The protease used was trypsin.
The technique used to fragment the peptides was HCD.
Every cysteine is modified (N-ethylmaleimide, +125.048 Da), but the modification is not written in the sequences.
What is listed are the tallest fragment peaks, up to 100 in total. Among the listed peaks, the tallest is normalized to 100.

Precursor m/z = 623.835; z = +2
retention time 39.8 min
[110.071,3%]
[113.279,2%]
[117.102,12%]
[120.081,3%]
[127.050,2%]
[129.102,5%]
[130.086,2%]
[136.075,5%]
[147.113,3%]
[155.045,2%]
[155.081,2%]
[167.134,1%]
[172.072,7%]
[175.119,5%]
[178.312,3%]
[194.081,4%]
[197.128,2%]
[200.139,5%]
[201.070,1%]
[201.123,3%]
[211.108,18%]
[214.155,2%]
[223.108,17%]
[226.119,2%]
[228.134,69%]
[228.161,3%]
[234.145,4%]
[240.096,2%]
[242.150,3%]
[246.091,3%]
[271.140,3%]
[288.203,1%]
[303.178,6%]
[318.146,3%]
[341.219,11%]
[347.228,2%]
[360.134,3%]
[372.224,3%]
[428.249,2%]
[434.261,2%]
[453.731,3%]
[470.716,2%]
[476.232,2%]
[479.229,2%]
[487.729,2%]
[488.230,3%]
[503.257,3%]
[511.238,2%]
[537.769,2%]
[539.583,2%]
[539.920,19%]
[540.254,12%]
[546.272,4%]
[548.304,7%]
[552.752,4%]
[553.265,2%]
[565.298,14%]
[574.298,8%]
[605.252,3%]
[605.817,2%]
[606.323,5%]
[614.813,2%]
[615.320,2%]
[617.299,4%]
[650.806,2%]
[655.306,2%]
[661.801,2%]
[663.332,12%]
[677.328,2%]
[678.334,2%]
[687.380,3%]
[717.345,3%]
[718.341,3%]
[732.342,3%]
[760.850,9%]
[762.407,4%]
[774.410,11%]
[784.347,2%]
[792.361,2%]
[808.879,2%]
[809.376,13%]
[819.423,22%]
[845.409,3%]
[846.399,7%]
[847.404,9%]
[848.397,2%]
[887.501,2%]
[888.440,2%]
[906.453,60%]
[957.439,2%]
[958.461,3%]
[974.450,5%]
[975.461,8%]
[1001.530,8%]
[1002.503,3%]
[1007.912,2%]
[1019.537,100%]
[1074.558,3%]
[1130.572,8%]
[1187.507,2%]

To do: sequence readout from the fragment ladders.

In neutral form, the 2+ precursor at m/z 623.835 has a mass of 1245.655 Da.

y ions in order from the C-terminus, measured from water plus a proton (19.018):
y1 147.113: +128.095 = K
y2 234.145: +87.032 = S
y3 347.228: +113.083 = L/I
y4 434.261: +87.033 = S
y5 548.304: +114.043 = N
y6 663.332: +115.028 = D
y7 762.407: +99.075 = V
y8 819.423: +57.016 = G
y9 906.453: +87.030 = S
y10 1019.537: +113.084 = L/I
Last y ion to MH+: 227.13 = a gap consistent with A + R, or L/I + N, or Q + V

b ladder, starting at 1.007 for a proton, read from the N-terminus:
b2 228.134: +227.127 = a gap consistent with A + R, or L/I + N, or Q + V
b3 341.219: +113.085 = L/I
b4 428.249: +87.030 = S

Combined: [gap 227.127]LSGVDNSLSK. These steps give only the mass of each gap. I and L are not distinguished.

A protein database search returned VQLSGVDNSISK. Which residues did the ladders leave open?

227.127 = VQ (calculated 227.127)
Total: 1245.656 Da calculated, 1245.655 Da from the precursor.

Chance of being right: 99%
Ions assigned: 129.10 is y1-H2O | 130.09 is y1-NH3 | 147.11 is y1 | 200.14 is a2 | 201.12 is internal-LS | 211.11 is b2-NH3 | 214.16 is internal-QL-CO | 228.13 is b2 | 234.15 is y2 | 242.15 is internal-QL | 341.22 is b3 | 347.23 is y3 | 428.25 is b4 | 434.26 is y4 | 453.73 is y9^2 | 548.30 is y5 | 565.30 is y11-H2O^2 | 574.30 is y11^2 | 615.32 is p-NH3^2 | 663.33 is y6 | 762.41 is y7 | 819.42 is y8 | 888.44 is y9-H2O | 906.45 is y9 | 1001.53 is y10-H2O | 1002.50 is y10-NH3 | 1019.54 is y10 | 1130.57 is y11-NH3